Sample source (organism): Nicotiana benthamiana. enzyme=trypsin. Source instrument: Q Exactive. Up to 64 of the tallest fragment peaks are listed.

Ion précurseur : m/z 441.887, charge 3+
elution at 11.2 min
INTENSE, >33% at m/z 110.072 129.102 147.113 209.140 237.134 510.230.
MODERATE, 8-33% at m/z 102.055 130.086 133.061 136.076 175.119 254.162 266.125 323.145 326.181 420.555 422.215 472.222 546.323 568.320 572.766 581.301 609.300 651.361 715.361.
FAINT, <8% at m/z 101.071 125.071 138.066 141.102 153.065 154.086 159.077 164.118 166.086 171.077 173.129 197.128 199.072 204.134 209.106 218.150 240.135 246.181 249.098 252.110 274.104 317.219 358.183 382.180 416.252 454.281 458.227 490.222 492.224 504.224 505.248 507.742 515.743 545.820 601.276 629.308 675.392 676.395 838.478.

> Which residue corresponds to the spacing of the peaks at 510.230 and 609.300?
The separation is 99.070, consistent with valine (V) at residue mass 99.068.

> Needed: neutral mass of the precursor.
1322.639 Da, i.e. (m/z − 1.00728) × 3.

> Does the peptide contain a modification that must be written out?
Yes, this peptide carries oxidation on M7.

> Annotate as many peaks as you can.
147.113	y1 +K
246.181	y2 +V
317.219	y3 +A
454.281	y4 +H
568.320	y6 +GG
715.361	y7 +M[Oxidation]
358.183	y7++
237.134	b2 +HV
510.230	b5 +TGD
609.300	b6 +V
504.224	b10++
129.102	y1-H2O
130.086	y1-NH3
651.361	y7-CH4SO
326.181	y7-CH4SO++
492.224	b5-H2O
209.140	a2
581.301	a6
420.555	p-CH4SO+++
159.077	int(TG)
252.110	int(GGH)
266.125	int(GHA)
274.104	int(TGD)
323.145	int(GGHA)
110.072	imm. H

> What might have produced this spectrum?
  HVTGDVM[Oxidation]GGHAVK (prob. 99%)

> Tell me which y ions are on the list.
y1, y2, y3, y4, y6 and y7.